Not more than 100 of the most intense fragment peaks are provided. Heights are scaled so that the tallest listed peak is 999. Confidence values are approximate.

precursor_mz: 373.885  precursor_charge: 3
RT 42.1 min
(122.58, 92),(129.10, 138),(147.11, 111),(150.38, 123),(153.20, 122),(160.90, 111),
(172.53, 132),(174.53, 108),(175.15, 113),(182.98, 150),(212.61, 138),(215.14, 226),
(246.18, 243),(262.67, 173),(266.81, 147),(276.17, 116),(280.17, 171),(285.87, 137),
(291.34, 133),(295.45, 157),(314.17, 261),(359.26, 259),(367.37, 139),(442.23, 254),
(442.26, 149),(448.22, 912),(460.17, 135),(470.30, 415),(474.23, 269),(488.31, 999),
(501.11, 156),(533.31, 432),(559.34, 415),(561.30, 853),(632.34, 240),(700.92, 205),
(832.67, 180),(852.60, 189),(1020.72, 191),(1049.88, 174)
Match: FKGDLAEIVK
Est. probability: 0.99
Calculated mass: 1118.6336 Da; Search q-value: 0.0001; Protein's organism: Staphylococcus aureus; Observed mass: 1118.633 Da; Order taken from the database: F1-K2, G3-D4
Peak annotations:
129.10,y1-H2O
147.11,y1
246.18,y2
276.17,b2
314.17,internal LAE
359.26,y3
448.22,b4
470.30,y4-H2O
488.31,y4
533.31,a5
559.34,y5
561.30,b5
632.34,b6

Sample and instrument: Organism: Staphylococcus aureus. Sample details: extract: insoluble protein fraction, trypsin digest. Proteolysis: trypsin. MS used: Q Exactive.